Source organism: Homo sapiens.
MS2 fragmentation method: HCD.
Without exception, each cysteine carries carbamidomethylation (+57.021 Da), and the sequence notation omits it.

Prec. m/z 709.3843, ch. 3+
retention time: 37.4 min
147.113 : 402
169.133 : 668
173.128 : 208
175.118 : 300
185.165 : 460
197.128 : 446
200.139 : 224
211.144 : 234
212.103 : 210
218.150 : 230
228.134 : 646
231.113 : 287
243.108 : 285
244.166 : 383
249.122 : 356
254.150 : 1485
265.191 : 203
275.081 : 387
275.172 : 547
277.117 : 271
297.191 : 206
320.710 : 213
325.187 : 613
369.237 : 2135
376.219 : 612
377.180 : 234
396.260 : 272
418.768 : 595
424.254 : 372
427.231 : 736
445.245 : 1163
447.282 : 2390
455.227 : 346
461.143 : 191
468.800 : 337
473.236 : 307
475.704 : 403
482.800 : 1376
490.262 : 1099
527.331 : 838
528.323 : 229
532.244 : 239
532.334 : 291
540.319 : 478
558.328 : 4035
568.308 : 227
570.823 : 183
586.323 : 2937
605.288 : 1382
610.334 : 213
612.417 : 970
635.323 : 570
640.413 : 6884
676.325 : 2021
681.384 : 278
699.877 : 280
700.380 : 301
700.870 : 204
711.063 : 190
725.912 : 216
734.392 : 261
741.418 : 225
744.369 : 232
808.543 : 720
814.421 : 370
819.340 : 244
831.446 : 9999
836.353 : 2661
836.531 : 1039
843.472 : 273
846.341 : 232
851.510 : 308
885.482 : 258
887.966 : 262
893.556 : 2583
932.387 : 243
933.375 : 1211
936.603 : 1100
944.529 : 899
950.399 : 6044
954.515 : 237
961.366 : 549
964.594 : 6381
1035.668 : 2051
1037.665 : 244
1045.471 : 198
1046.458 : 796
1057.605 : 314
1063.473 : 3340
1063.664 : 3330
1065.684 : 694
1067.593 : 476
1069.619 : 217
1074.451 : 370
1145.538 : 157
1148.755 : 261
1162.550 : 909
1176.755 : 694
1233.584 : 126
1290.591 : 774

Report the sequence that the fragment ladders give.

Precursor neutral mass is 2125.131 Da (m/z 709.3843, charge state 3+).

y fragments, read from the C-terminus, starting with one water and one proton (19.018):
y1 147.113: +128.095 = K
y2 218.150: +71.037 = A
y3 275.172: +57.022 = G
y4 376.219: +101.047 = T
y5 490.262: +114.043 = N
y6 605.288: +115.026 = D
y7 676.325: +71.037 = A
y8 836.353: +160.028 = C(+57.02)
y9 950.399: +114.046 = N
y10 1063.473: +113.074 = L/I
y11 1162.550: +99.077 = V
y12 1233.584: +71.034 = A
Delta (MH+ - last y): 892.55 = an unassigned stretch

From the N-terminus, the b series, with one proton (1.007) as its origin:
b ion 527.331: +526.324 = an unassigned stretch
b ion 640.413: +113.082 = L/I
b ion 836.531: +196.118 = possibly P + V (order not shown)
b ion 893.556: +57.025 = G
b ion 964.594: +71.038 = A
b ion 1063.664: +99.070 = V
b ion 1176.755: +113.091 = L/I

These singly charged ions give only part of the sequence: [526.324]L[196.118]GAVLNCADNTGAK. Mass does not tell L from I, so L stands for either.

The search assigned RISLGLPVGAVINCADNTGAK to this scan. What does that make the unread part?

RISLG weighs 526.323, for the gap of 526.324.
PV weighs 196.121, for the gap of 196.118.
The whole peptide comes to 2125.131 Da, against 2125.131 measured.

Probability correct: 0.99
Fragment annotation: 147.113 y1, 169.133 internal PV-CO, 197.128 internal PV, 200.139 y2-H2O, 211.144 internal LP, 218.150 y2, 228.134 internal IN, 254.150 internal PVG, 275.081 internal NC, 275.172 y3, 320.710 b6^2, 325.187 internal PVGA, 369.237 b7^2, 376.219 y4, 418.768 b8^2, 424.254 internal PVGAV, 447.282 b9^2, 461.143 internal NCAD, 473.236 y5-NH3, 475.704 y9^2, 482.800 b10^2, 490.262 y5, 527.331 b5, 532.244 y10^2, 532.334 b11^2, 605.288 y6, 612.417 a6, 640.413 b6, 676.325 y7, 725.912 b14^2, 808.543 a8, 836.353 y8, 836.531 b8, 893.556 b9, 932.387 y9-H2O, 933.375 y9-NH3, 936.603 a10, 950.399 y9, 964.594 b10, 1035.668 a11, 1045.471 y10-H2O, 1046.458 y10-NH3, 1063.473 y10, 1063.664 b11, 1148.755 a12, 1162.550 y11, 1176.755 b12, 1233.584 y12